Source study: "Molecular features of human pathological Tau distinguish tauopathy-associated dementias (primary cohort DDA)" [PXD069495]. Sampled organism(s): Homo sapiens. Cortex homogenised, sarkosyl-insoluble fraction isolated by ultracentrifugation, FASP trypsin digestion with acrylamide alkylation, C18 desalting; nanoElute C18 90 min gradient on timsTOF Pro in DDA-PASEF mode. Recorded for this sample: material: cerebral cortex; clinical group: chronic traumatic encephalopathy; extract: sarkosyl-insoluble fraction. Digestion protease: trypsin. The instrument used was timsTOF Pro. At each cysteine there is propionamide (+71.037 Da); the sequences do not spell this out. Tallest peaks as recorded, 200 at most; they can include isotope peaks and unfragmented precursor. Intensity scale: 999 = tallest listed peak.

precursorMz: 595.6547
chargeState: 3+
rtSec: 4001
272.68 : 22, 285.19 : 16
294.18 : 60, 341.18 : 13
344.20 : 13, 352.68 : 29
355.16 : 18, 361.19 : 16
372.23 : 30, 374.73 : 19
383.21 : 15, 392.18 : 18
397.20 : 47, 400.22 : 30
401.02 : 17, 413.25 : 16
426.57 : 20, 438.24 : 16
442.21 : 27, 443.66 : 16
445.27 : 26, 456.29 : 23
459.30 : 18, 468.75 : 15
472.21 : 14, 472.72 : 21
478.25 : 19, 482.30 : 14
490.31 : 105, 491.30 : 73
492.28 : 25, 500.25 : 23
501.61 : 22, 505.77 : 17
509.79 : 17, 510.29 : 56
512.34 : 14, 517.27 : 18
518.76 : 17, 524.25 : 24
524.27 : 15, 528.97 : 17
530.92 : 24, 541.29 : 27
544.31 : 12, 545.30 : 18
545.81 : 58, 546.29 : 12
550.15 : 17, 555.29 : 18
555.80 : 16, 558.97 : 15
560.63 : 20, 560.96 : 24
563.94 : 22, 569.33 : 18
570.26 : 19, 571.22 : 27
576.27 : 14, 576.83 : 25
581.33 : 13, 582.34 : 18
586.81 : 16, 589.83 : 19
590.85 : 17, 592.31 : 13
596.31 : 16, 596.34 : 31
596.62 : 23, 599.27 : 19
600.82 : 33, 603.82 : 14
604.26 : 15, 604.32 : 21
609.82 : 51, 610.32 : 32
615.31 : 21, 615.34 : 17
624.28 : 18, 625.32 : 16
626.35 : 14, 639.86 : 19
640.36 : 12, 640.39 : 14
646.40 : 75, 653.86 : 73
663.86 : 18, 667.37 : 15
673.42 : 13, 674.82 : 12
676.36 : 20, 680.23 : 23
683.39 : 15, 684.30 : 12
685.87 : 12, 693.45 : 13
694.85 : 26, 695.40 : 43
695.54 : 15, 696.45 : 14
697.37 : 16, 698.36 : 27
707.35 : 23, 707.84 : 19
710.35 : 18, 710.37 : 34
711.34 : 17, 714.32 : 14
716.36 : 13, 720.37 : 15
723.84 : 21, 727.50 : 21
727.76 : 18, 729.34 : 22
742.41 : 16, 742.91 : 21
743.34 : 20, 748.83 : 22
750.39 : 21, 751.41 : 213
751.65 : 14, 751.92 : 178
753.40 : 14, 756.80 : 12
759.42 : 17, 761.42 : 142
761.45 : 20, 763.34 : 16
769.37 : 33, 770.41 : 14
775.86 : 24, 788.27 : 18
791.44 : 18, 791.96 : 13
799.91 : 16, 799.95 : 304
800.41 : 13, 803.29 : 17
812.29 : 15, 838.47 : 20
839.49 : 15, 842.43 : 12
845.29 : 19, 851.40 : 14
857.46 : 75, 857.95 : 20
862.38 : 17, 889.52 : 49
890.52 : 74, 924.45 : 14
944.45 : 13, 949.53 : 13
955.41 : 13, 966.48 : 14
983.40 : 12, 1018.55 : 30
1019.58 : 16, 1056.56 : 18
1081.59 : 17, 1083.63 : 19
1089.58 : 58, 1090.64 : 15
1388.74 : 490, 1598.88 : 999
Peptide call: ADPLGLEAEKDGVPVFK
Est. probability: 99%
Modifications: none; Theoretical neutral mass: 1783.9356 Da; Precursor error: +3.7 ppm; Bonds covered: 12 of 16; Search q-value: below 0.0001; Protein: Cytosolic 10-formyltetrahydrofolate dehydrogenase (ALDH1L1, O75891); Protein positions: 39-55; Species: Homo sapiens; Measured neutral mass: 1783.942 Da; Order not fixed by the main ion series: G5-L6, G12-V13, P14-V15, F16-K17
Fragment annotation:
294.18,y2
344.20,internal-PVF
397.20,b4
400.22,internal-KDGV
490.31,y4
509.79,y9^2
510.29,internal-PLGLE
545.30,y10^2
581.33,internal-PLGLEA
600.82,y11-18^2
609.82,y11^2
610.32,y11^2 iso1
646.40,y6
685.87,y13-18^2
742.41,y14-18^2
742.91,y14-17^2
751.41,y14^2
751.92,y14^2 iso1
761.42,y7
791.44,y15-17^2
799.95,y15^2
857.46,y16^2
889.52,y8
1018.55,y9
1089.58,y10
1388.74,y13
1598.88,y15